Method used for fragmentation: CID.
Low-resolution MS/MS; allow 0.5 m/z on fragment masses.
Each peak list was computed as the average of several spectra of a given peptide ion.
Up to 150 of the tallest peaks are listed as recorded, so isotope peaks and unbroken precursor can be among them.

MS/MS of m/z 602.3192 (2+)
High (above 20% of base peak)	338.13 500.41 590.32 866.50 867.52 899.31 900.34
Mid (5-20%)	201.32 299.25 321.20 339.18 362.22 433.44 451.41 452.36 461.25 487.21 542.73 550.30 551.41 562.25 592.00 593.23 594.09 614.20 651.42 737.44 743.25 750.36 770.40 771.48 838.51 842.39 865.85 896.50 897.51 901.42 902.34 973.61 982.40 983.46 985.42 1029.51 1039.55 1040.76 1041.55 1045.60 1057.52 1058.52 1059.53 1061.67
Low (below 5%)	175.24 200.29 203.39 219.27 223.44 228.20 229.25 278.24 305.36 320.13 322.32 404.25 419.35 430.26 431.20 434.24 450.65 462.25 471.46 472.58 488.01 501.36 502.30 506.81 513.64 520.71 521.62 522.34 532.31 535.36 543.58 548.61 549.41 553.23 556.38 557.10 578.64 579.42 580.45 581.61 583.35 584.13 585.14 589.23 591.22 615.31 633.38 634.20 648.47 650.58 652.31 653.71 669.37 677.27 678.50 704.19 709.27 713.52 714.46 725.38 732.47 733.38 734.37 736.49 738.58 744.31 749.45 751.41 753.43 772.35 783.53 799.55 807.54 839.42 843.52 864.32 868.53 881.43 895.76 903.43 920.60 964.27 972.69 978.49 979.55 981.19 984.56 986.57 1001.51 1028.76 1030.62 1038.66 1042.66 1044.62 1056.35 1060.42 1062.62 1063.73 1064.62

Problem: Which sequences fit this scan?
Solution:
1. (itraq8)-GVEFEYR, probability 0.98

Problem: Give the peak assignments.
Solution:
y2 338.13
b5 866.50
b5 M+1 867.52
b3 590.32
b2 461.25
y4 614.20
prec-H2O^2+ 593.23
y5 743.25
b4 737.44
y2-NH3 321.20
b1 362.22
y6 842.39
a3 562.25
b6 1029.51
y5 M+1 744.31
b3 M+1 591.22
y4 M+1 615.31
y6 M+1 843.52
b2 M+1 462.25
b6 M+1 1030.62
b4 M+1 738.58
y2-H2O 320.13

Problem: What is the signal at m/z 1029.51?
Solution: The ion b6 accounts for m/z 1029.51: the first 6 residues (GVEFEY), charge 1+.